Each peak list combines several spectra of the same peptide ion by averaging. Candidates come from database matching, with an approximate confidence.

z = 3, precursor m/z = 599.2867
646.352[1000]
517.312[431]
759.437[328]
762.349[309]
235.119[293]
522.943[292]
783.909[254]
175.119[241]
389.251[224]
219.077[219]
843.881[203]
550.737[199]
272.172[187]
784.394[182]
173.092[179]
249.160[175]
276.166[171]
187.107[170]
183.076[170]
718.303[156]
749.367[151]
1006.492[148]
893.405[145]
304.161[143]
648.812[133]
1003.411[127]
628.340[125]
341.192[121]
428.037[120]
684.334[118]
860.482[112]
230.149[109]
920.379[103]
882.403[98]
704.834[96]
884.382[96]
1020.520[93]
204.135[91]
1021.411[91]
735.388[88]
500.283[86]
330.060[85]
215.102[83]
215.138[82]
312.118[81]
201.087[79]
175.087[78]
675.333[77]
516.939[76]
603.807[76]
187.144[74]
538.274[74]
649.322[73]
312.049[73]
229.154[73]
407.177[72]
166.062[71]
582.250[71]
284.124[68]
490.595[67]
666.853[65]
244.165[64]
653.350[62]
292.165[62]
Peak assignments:
175.119 y_1
304.161 y_2
648.812 y_11²⁺
649.322 y_11²⁺ M+1
675.333 y_12-H2O²⁺
684.334 y_12²⁺
884.382 y_7
Top candidate: EGEIAGELLHEQADER
Confidence: fairly high
Alternatives: n/a
Mods: none
Formula: C74H118N22O30
Calculated mass: 1794.8384 Da
Backbone bonds with an ion: 5 of 15
Stretches of unproven order: E1-I4, G6-L9, H10-D14

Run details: Species sampled: Escherichia coli. Ion dissociation was performed by HCD.